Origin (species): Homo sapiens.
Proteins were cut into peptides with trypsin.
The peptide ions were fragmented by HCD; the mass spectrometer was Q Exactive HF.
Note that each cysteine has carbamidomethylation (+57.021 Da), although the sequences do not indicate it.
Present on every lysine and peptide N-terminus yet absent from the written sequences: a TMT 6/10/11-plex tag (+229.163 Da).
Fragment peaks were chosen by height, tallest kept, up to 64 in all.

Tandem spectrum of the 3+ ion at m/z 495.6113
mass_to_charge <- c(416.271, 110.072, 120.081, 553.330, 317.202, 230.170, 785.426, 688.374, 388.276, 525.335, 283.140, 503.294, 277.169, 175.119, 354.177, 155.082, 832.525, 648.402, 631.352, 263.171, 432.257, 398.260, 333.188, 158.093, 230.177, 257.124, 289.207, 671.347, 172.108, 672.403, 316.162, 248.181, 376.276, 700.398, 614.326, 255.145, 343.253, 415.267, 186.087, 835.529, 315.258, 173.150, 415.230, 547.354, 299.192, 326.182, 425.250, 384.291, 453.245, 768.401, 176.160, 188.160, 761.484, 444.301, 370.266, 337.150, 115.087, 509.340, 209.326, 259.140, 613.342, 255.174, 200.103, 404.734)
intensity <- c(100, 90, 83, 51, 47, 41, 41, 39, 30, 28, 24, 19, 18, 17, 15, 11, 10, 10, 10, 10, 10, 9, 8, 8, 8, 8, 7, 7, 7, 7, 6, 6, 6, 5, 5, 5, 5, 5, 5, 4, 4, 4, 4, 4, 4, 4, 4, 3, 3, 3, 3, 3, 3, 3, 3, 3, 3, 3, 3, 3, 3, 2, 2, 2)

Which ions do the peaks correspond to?
175.119 is y1 +R, 333.188 is y3 +GT, 432.257 is y4 +V, 503.294 is y5 +A, 631.352 is y6 +Q, 688.374 is y7 +G, 785.426 is y8 +P, 317.202 is b1 +S, 416.271 is b2 +V, 553.330 is b3 +H, 277.169 is b3²⁺, 700.398 is b4 +F, 158.093 is y1-NH3, 259.140 is y2-NH3, 316.162 is y3-NH3, 415.230 is y4-NH3, 613.342 is y6-H2O, 614.326 is y6-NH3, 671.347 is y7-NH3, 768.401 is y8-NH3, 398.260 is b2-H2O, 289.207 is a1, 388.276 is a2, 525.335 is a3, 672.403 is a4, 155.082 is internal-PG, 172.108 is internal-QA-CO, 186.087 is internal-GQ, 200.103 is internal-QA, 257.124 is internal-GQA, 283.140 is internal-PGQ, 354.177 is internal-PGQA, 453.245 is internal-PGQAV, 110.072 is H immonium, 120.081 is F immonium, 230.170 is intact tag

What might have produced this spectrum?
SVHFPGQAVGTR
Estimated probability: 99%